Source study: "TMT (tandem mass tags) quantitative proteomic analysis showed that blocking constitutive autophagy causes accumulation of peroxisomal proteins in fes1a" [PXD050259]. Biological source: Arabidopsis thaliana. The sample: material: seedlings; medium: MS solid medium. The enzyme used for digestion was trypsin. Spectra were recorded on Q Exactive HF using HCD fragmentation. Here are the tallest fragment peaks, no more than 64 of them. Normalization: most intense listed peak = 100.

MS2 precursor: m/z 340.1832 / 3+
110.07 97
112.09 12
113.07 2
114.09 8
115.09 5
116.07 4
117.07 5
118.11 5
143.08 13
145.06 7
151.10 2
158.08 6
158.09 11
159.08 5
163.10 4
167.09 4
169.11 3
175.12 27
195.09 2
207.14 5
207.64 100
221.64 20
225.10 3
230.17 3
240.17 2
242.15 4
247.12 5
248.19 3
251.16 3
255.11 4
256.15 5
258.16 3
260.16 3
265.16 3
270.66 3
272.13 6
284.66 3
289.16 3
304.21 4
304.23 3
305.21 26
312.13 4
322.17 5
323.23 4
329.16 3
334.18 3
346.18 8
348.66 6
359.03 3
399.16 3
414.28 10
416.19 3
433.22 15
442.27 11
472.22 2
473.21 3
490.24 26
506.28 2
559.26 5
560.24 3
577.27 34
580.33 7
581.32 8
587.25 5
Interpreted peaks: 110.07 [imm H] | 112.09 [imm R-NH3] | 117.07 [internal-SG-CO] | 145.06 [internal-SG] | 158.09 [y1-NH3] | 175.12 [y1] | 221.64 [b1(2+)] | 256.15 [b2-H2O(2+)] | 265.16 [b2(2+)] | 272.13 [y2-NH3] | 284.66 [b3-H2O(2+)] | 289.16 [y2] | 305.21 [intact tag] | 329.16 [y3-NH3] | 334.18 [precursor-H2O(3+)] | 346.18 [y3] | 414.28 [a1] | 416.19 [y4-NH3] | 433.22 [y4] | 442.27 [b1] | 472.22 [y5-H2O] | 473.21 [y5-NH3] | 490.24 [y5] | 559.26 [y6-H2O] | 560.24 [y6-NH3] | 577.27 [y6]
ID: [+304.2071]-HSGSGNR [99%]
Chemical formula: C34[13C]7H68N14[15N]2O14
Calculated mass: 1017.5276 Da
Error: +0.1 ppm
Explained intensity: 58%
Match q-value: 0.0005
Observed mass: 1017.528 Da
Stretches of unproven order: none